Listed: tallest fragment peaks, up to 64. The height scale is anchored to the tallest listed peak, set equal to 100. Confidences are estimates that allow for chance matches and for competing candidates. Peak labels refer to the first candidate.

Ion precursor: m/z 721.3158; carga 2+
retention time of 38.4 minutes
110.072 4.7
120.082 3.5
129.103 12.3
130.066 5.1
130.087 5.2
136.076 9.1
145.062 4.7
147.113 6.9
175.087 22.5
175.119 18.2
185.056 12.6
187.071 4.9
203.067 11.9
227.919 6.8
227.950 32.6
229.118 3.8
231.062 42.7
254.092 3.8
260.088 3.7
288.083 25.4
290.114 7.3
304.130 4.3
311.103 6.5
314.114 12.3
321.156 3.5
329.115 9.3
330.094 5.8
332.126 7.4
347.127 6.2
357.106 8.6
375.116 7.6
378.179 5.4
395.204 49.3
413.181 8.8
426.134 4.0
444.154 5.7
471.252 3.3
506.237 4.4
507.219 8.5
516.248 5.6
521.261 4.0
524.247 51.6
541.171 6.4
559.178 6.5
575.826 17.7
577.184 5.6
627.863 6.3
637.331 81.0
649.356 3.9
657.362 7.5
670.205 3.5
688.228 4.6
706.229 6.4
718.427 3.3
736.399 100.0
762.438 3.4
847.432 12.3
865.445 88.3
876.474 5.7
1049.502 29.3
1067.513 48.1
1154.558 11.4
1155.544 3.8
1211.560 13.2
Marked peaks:
y1: 175.119
y3: 395.204
y4: 524.247
y5: 637.331
y6: 736.399
y7: 865.445
y8: 1067.513
y9: 1154.558
y10: 1211.560
b2: 231.062
b3: 288.083
b4: 375.116
b5: 577.184
b6: 706.229
y2-NH3: 321.156
y3-NH3: 378.179
y4-H2O: 506.237
y4-NH3: 507.219
y7-H2O: 847.432
y8-H2O: 1049.502
b4-H2O: 357.106
b5-H2O: 559.178
b6-H2O: 688.228
a2: 203.067
a3: 260.088
int GS: 145.062
int EG: 187.071
int EV: 229.118
int SW[+15.9949]: 290.114
int W[+15.9949]E-CO: 304.130
int W[+15.9949]E-H2O: 314.114
int W[+15.9949]E: 332.126
imm. Y: 136.076
Likeliest peptide: DDGSW[+15.9949]EVIEGYR [90%]
Mods: oxidation on W5; Formula: C62H88N16O24; Stretches of unproven order: G10-Y11

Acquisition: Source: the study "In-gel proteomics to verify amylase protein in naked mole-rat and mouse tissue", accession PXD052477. Species listed for the study: Mus musculus and Heterocephalus glaber. Proteins were proteolysed with trypsin. Data were collected with HCD fragmentation on Orbitrap Exploris 480.